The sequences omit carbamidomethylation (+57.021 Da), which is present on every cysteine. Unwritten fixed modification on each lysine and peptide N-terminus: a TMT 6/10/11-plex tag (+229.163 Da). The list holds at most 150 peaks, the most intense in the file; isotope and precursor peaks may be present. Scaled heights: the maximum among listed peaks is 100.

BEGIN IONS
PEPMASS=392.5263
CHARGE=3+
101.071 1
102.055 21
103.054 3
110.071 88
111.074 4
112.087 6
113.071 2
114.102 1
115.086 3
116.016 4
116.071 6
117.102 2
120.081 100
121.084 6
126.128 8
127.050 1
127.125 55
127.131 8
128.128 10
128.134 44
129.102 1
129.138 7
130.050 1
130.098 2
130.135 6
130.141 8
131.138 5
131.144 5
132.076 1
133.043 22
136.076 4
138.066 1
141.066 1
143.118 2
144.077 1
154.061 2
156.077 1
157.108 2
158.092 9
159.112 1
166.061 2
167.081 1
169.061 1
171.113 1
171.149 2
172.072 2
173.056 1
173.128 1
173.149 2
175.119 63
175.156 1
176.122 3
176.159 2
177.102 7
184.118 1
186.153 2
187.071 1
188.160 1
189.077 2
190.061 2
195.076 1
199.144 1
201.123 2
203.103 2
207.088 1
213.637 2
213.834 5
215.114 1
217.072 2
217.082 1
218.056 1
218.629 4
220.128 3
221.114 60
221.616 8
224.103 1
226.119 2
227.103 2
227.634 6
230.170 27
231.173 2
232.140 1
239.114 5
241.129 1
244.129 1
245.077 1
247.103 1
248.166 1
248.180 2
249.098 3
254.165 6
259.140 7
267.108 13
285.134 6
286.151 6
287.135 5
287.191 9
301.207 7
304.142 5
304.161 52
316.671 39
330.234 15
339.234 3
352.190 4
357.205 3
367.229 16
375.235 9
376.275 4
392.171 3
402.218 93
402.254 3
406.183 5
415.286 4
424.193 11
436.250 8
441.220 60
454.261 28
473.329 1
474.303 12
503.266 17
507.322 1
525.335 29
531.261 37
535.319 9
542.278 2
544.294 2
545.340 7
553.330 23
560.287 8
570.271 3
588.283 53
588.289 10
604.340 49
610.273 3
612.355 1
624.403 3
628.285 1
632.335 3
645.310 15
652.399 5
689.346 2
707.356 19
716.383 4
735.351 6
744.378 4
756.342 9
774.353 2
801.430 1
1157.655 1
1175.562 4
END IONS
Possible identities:
1. GDEGFHER - near certain
PTMs: only the fixed ones | Calculated mass: 1174.5570 Da | Precursor mass error: +0.1 ppm | Backbone bonds with an ion: 7 of 7 | Protein: Transforming growth factor beta-1-induced transcript 1 protein (TGFB1I1, O43294) | Neutral mass: 1174.557 Da
Peak labels:
* 102.06 = imm. E
* 110.07 = imm. H
* 111.07 = imm. H 13C
* 112.09 = imm. R-NH3
* 120.08 = imm. F
* 121.08 = imm. F 13C
* 126.13 = reporter
* 127.13 = reporter
* 127.13 = reporter
* 128.13 = reporter
* 128.13 = reporter
* 129.14 = reporter
* 130.14 = reporter
* 130.14 = reporter
* 131.14 = reporter
* 131.14 = reporter
* 157.11 = y1-H2O
* 158.09 = y1-NH3
* 169.06 = int EG-H2O
* 175.12 = y1
* 176.12 = y1 13C
* 187.07 = int EG
* 217.08 = int DE-CO
* 221.11 = y3 2+
* 221.62 = y3 2+ 13C
* 230.17 = whole tag
* 231.17 = whole tag 13C
* 239.11 = int HE-CO
* 245.08 = int DE
* 249.10 = int HE-H2O
* 267.11 = int HE
* 285.13 = int FH
* 286.15 = y2-H2O
* 287.14 = y2-NH3
* 287.19 = b1
* 304.16 = y2
* 402.22 = b2
* 424.19 = y3-NH3
* 441.22 = y3
* 503.27 = a3
* 531.26 = b3
* 560.29 = a4
* 570.27 = b4-H2O
* 588.28 = b4
* 588.29 = y4
* 628.29 = y5-NH3
* 645.31 = y5
* 707.36 = a5
* 735.35 = b5
* 756.34 = y6-H2O
* 774.35 = y6
* 1175.56 = precursor

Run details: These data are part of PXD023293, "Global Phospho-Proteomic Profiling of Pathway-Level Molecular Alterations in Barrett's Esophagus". Sample source (organism): Homo sapiens. Sample details: material: esophageal biopsy; multiplexed: Barrett's esophagus, paired adjacent normal and non-Barrett's control biopsies. Proteins were cut into peptides with trypsin. These spectra were measured on Q Exactive HF-X. Note that fragments of known charge are reported as if singly charged.